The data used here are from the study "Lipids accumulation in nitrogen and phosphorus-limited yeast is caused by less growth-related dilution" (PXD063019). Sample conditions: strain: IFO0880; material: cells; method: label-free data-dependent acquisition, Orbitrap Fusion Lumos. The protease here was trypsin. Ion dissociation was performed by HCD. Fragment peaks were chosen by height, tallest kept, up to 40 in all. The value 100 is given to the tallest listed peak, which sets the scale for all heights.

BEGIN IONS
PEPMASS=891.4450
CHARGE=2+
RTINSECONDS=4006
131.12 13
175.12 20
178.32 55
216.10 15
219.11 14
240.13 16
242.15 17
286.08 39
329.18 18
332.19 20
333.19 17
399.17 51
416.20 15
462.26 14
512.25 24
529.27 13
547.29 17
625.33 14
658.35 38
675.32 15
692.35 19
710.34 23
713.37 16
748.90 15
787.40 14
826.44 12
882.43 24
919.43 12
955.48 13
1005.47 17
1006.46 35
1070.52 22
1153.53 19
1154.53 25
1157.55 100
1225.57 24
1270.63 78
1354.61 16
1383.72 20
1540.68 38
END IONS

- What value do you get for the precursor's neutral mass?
  Result 1780.875 Da; calc: (m/z − 1.00728) × 2.

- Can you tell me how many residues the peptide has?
  15 residues.

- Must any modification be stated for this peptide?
  Modified: yes (N-ethylmaleimide on C2).

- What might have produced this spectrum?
  1. GC(+125.05)LIISDELNHSSIR (prob. 0.99)

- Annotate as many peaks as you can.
  - 175.12: y1
- 286.08: b2
- 399.17: b3
- 462.26: y4
- 512.25: b4
- 625.33: b5
- 692.35: y12++
- 713.37: y6
- 748.90: y13++
- 826.44: y7
- 882.43: precursor-H2O++
- 955.48: y8
- 1070.52: y9
- 1157.55: y10
- 1270.63: y11
- 1383.72: y12

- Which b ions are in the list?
  b2, b3, b4 and b5.